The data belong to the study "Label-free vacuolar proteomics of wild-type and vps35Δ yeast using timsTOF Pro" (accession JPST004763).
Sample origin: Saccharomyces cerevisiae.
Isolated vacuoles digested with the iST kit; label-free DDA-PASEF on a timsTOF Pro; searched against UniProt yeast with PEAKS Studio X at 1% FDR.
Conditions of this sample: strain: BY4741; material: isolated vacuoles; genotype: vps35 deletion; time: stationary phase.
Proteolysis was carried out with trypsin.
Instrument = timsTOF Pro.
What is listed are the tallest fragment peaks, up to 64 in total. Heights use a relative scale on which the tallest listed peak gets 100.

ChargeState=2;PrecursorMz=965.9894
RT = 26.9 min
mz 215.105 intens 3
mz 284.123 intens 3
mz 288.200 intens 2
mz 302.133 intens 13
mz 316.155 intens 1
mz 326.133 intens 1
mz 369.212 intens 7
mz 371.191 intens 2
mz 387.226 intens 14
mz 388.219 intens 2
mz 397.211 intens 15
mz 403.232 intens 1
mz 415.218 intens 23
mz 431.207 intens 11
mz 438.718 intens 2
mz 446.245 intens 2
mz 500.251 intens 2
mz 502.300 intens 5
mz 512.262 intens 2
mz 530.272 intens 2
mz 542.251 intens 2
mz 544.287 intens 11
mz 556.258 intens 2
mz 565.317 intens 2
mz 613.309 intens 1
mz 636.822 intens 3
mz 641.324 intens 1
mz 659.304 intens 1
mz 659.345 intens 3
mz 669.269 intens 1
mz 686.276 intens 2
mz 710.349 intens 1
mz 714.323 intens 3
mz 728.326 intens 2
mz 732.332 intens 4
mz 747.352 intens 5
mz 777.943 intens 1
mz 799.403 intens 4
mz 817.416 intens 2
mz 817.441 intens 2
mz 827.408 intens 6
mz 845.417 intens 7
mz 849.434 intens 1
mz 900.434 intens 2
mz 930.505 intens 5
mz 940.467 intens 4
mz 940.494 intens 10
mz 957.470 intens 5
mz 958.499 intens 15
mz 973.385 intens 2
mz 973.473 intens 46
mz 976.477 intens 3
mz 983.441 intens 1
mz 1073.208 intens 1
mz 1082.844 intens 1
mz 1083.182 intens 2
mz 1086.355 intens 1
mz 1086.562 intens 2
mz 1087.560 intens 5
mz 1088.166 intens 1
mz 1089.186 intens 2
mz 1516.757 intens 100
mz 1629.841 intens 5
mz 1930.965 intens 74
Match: VDSIPFWLPQMDVDIR, probability 0.99
Chemical formula: C89H135N21O25S
Intensity explained: 83%
Bonds covered: 10 of 15
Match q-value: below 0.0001
Protein's organism: Saccharomyces cerevisiae
Peaks accounted for: [(288.200, "y2"), (403.232, "y3"), (502.300, "y4"), (973.473, "y8"), (1086.562, "y9"), (636.822, "y10(2+)"), (710.349, "y11(2+)"), (1516.757, "y12"), (1629.841, "y13"), (215.105, "b2"), (302.133, "b3"), (415.218, "b4"), (512.262, "b5"), (659.345, "b6"), (845.417, "b7"), (958.499, "b8"), (284.123, "b3-H2O"), (397.211, "b4-H2O"), (641.324, "b6-H2O"), (827.408, "b7-H2O"), (940.494, "b8-H2O"), (387.226, "a4"), (930.505, "a8"), (957.470, "prec-NH3(2+)"), (1930.965, "prec"), (431.207, "internal PFW"), (544.287, "internal IPFW"), (686.276, "internal PQMDVD")]